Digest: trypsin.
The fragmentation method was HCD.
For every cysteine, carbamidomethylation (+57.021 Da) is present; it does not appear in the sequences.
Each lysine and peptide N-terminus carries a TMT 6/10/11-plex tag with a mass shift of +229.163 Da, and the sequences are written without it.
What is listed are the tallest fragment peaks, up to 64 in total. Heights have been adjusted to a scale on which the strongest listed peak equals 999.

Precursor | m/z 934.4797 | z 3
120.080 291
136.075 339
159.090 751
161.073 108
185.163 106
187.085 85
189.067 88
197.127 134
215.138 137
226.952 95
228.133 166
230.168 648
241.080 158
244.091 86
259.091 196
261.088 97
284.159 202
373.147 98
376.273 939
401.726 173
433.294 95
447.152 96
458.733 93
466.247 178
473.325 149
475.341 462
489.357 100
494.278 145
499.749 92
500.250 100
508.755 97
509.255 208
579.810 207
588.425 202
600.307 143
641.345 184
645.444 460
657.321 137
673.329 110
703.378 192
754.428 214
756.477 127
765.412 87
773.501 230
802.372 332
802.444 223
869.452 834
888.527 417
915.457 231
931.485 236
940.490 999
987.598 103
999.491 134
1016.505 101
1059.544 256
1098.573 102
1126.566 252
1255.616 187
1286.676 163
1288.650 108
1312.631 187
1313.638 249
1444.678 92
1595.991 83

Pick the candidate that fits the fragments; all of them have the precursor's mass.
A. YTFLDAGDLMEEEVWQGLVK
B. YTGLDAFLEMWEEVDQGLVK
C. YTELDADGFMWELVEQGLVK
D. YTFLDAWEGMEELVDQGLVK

D fits best. Count of matched b and y ions: 11 for A, 8 for B, 7 for C and 15 for D.

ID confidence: 0.99
Fragment ions: 120.080 is F immonium, 136.075 is Y immonium, 159.090 is W immonium, 161.073 is int(GM-CO), 189.067 is int(GM), 230.168 is tag ion, 241.080 is int(EE-H2O), 244.091 is int(DQ), 259.091 is int(EE), 261.088 is int(ME), 373.147 is int(DAW), 376.273 is y(1)+, 447.152 is int(EGME), 475.341 is y(2)+, 494.278 is b(2)+, 588.425 is y(3)+, 641.345 is b(3)+, 645.444 is y(4)+, 754.428 is b(4)+, 756.477 is y(5)-NH3+, 773.501 is y(5)+, 869.452 is b(5)+, 888.527 is y(6)+, 940.490 is b(6)+, 987.598 is y(7)+, 1098.573 is a(7)+, 1126.566 is b(7)+, 1255.616 is b(8)+, 1312.631 is b(9)+, 1313.638 is b(9)+ M+1